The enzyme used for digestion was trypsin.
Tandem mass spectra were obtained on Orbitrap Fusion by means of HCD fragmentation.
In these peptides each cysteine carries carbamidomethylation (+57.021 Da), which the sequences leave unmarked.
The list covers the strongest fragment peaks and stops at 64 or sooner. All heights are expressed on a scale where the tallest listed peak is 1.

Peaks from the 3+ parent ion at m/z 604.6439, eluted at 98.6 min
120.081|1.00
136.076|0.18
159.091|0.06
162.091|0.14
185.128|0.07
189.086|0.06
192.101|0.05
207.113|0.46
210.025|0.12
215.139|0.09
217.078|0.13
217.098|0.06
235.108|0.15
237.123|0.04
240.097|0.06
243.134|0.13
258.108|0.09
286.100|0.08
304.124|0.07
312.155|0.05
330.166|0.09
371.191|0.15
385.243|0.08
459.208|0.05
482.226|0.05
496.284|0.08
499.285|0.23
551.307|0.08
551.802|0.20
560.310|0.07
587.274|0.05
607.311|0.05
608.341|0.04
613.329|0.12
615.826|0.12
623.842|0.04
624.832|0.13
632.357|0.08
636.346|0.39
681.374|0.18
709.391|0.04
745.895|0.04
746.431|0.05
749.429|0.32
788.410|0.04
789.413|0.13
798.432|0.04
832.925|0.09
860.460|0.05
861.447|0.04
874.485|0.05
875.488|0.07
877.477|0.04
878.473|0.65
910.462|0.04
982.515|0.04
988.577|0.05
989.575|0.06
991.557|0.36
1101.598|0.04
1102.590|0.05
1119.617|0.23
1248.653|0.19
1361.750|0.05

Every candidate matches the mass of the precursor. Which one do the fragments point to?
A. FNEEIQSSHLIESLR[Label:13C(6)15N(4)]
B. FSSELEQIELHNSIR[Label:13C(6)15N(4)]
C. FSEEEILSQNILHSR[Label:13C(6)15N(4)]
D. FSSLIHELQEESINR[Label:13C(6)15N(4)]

B fits best. Matched b and y ion counts: 3 for A, 18 for B, 6 for C and 6 for D.

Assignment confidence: 99%
Assigned peaks: 120.08 immonium F, 878.47 y7, 207.11 a2, 636.35 y5, 991.56 y8, 749.43 y6, 1119.62 y9, 499.29 y4, 551.80 y9-NH3^2+, 1248.65 y10, 681.37 y11^2+, 371.19 internal LEQ, 235.11 b2, 789.41 y13^2+, 243.13 internal EL, 624.83 y10^2+, 615.83 y10-H2O^2+, 258.11 internal EQ, 330.17 internal SEL, 215.14 internal EL-CO, 832.93 y14^2+, 551.31 y9-H2O^2+, 385.24 y3, 496.28 y8^2+, 185.13 y1, 560.31 y9^2+, 217.10 b2-H2O, 240.10 internal EQ-H2O, 1102.59 y9-NH3, 860.46 y7-H2O, 459.21 internal SELE, 1361.75 y11, 312.16 internal SEL-H2O, 1101.60 y9-H2O, 745.90 y12^2+, 861.45 y7-NH3